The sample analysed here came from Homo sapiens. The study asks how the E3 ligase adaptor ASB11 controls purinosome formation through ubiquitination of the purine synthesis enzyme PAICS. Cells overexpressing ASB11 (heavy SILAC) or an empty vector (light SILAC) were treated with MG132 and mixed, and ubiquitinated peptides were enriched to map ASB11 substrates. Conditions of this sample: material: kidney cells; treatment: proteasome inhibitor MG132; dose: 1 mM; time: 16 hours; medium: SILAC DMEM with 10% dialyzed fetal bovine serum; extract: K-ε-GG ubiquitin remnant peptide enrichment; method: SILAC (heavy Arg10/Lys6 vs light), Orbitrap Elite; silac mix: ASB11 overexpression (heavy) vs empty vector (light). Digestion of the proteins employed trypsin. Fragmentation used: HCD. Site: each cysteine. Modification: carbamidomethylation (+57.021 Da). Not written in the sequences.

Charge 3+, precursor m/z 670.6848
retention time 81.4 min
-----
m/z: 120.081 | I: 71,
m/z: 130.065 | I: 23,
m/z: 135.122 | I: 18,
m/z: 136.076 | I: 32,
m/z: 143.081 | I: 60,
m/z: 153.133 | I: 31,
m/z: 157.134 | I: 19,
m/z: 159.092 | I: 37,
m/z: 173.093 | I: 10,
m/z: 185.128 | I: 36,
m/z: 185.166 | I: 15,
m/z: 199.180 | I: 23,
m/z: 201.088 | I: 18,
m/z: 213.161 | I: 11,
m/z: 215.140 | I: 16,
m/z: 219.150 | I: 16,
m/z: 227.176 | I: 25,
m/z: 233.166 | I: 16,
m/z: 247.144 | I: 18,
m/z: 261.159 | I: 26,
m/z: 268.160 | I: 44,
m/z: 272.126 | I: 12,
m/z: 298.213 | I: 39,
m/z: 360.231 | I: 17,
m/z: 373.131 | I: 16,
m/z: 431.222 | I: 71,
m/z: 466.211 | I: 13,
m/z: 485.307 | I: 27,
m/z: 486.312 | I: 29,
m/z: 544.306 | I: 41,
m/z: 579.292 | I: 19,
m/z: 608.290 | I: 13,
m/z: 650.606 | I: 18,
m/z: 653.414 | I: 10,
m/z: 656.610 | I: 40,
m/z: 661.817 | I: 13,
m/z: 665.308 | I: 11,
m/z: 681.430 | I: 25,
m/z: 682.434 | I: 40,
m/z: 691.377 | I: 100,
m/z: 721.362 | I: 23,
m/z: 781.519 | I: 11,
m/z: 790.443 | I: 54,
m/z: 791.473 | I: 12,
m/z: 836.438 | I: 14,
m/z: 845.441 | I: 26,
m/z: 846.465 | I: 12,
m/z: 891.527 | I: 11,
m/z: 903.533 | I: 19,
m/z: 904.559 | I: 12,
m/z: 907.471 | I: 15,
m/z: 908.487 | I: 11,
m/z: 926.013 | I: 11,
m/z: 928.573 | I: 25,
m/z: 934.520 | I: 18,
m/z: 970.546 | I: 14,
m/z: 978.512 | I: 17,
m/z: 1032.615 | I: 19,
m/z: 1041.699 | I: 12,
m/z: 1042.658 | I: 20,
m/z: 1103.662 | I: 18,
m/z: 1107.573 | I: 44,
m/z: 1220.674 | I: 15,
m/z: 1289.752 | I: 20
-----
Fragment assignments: 153.13 = y1 | 268.16 = y2 | 431.22 = y3 | 544.31 = y4 | 691.38 = y5 | 790.44 = y6 | 903.53 = y7 | 143.08 = b2 | 272.13 = b3 | 608.29 = b6 | 721.36 = b7 | 135.12 = y1-H2O | 173.09 = int AE-CO | 185.17 = int LV-CO | 201.09 = int AE | 213.16 = int LV | 219.15 = int VF-CO | 233.17 = int FL-CO | 247.14 = int VF | 261.16 = int FL | 360.23 = int LVF | 466.21 = int EQAH | 120.08 = F immonium | 136.08 = Y immonium | 159.09 = W immonium
Peptide matches: {"AAEQAHLWAELVFLYDK[Label:13C(6)]": "99%"}
Chemical formula: C89[13C]6H138N22O26
Calculated mass: 2009.0354 Da
Precursor mass error: -1.4 ppm
Precursor neutral mass: 2009.033 Da